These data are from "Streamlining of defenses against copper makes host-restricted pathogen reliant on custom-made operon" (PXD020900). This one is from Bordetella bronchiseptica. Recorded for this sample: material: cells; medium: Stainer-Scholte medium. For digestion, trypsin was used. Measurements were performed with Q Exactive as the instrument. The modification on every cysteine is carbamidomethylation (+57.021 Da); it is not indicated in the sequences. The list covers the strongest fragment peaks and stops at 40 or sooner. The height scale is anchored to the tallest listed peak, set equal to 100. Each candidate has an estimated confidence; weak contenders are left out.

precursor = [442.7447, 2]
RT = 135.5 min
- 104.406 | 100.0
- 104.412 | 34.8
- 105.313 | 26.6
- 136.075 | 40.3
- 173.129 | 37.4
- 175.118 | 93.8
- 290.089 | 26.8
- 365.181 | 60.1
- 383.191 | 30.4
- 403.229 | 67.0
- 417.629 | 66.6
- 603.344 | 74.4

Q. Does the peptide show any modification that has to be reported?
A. Yes. Present: cyclisation to pyroglutamate on the N-terminus.

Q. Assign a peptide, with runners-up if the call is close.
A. (pyro)-QAVTVLDR - very high

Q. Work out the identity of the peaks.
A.
175.118 y1
603.344 y5
403.229 y3
365.181 b4-H2O
383.191 b4

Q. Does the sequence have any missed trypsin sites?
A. None were missed.